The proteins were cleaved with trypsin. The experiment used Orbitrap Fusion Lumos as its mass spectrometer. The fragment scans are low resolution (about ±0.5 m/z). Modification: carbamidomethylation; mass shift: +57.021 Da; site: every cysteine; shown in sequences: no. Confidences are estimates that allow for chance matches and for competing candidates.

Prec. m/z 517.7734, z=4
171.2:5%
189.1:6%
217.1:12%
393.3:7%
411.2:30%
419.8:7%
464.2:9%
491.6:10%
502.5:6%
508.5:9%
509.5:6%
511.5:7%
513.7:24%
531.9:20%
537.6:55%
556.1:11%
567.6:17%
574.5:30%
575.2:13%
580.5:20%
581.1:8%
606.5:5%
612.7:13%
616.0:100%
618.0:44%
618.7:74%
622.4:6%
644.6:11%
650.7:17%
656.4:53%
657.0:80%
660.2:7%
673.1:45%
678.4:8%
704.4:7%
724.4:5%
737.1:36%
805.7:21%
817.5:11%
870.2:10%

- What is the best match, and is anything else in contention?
  TDIEHKNPALRDWVAFR (0.99)

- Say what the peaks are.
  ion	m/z
a(2)	189.1
b(2)	217.1
y(3)	393.3
y(10) 3+	411.2
b(7) 2+	419.8
y(12) 3+	491.6
y(8) 2+	531.9
y(13) 3+	537.6
y(9) 2+	567.6
y(14) 3+	580.5
y(10) 2+	616.0
y(15) 3+	618.0
y(16) 3+	656.4
y(5)-H2O	660.2
y(11) 2+	673.1
y(5)	678.4
b(6)	724.4
y(12) 2+	737.1
y(13) 2+	805.7
y(14) 2+	870.2

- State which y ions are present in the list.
  y3, y5, y8, y9, y10, y11, y12, y13, y14, y15 and y16.

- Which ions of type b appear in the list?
  b2, b6 and b7.

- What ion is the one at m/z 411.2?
  The identity of the m/z 411.2 peak is y(10) 3+: the last 10 residues (PALRDWVAFR), charge 3+.

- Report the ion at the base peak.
  Ion: y(10) 2+. m/z: 616.0. Corresponds to the last 10 residues (PALRDWVAFR), charge 2+.